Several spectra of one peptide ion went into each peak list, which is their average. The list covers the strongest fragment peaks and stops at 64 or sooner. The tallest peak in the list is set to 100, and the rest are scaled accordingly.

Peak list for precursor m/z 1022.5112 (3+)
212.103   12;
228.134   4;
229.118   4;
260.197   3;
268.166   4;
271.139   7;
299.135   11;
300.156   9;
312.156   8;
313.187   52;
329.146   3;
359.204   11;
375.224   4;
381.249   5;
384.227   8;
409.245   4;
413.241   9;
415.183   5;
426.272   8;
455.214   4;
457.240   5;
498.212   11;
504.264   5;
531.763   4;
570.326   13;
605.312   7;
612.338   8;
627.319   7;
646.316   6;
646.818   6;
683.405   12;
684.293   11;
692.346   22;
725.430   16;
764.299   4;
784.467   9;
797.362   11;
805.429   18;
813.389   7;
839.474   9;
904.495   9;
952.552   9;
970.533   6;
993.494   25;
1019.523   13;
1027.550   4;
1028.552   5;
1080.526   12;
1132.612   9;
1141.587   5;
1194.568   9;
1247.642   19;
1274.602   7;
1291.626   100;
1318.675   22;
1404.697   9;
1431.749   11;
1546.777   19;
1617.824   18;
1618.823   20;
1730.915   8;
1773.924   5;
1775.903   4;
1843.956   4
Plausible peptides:
1. KQEAILTWGN[Deamidated]YQDLLPNSPVLWC[Carbamidomethyl]YR: probable
PTMs: deamidation on N10 and carbamidomethylation on C23
Matched intensity: 39%
Ions assigned: 229.118 [b4++]; 299.135 [internal-PNS]; 329.146 [internal-QEA]; 457.240 [b4]; 498.212 [y3]; 531.763 [y8-H2O++]; 570.326 [b5]; 646.316 [y10++]; 646.818 [y10++ isotope]; 683.405 [b6]; 684.293 [y4]; 784.467 [b7]; 797.362 [y5]; 970.533 [b8]; 993.494 [y7]; 1027.550 [b9]; 1028.552 [b9 isotope]; 1080.526 [y8]; 1194.568 [y9]; 1274.602 [y10-NH3]; 1291.626 [y10]; 1404.697 [y11]

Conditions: Taxonomy: Escherichia coli. Which fragmentation method? HCD.